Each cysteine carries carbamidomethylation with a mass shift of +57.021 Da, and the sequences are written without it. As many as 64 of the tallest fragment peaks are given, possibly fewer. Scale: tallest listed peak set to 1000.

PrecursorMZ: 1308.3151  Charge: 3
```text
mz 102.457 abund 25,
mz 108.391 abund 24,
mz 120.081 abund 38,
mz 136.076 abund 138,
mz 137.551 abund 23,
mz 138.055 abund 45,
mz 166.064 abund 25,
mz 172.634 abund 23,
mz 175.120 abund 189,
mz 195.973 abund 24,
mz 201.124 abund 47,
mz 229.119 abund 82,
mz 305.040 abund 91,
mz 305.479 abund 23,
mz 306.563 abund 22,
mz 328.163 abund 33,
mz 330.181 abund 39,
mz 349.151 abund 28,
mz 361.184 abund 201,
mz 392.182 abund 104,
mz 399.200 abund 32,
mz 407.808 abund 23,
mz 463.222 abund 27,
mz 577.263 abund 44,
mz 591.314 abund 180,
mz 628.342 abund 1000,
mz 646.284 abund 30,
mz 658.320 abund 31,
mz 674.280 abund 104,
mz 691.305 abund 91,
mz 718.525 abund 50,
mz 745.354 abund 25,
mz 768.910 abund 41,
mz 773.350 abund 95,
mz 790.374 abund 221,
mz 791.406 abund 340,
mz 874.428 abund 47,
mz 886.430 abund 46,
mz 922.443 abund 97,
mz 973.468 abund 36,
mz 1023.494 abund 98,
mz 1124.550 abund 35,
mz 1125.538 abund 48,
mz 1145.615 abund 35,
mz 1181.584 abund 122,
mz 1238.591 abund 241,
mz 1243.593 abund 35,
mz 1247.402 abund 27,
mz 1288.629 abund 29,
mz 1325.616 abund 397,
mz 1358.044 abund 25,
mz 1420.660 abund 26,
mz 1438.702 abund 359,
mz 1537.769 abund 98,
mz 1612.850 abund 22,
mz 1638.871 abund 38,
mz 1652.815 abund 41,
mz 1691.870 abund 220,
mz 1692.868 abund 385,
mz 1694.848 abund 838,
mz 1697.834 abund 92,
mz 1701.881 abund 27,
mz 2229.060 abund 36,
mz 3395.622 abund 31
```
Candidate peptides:
#1 TFNSIMKCDVDIRKDLYANTVLSGGTTMYPGIADR [90%]
Formula: C169H272N46O55S3 | Calculated mass: 3921.9063 Da | Precursor mass error: +4.4 ppm | Backbone bonds with an ion: 11 of 34 | Measured neutral mass: 3921.923 Da
Assigned peaks: imm. F (120.081), imm. Y (136.076), y1 (175.120), SI internal (201.124), DI internal (229.119), FNS internal (349.151), y3 (361.184), DLY internal (392.182), DLYA internal (463.222), y6 (628.342), y7 (791.406), y8 (922.443), y9 (1023.494), y10 (1124.550), y12 (1238.591), y13 (1325.616), y14 (1438.702), y15 (1537.769)

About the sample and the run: organism=Homo sapiens. Sample details: material: kidney tissue; method: LC-MS/MS, Q Exactive HF. The experiment used HCD for fragmentation.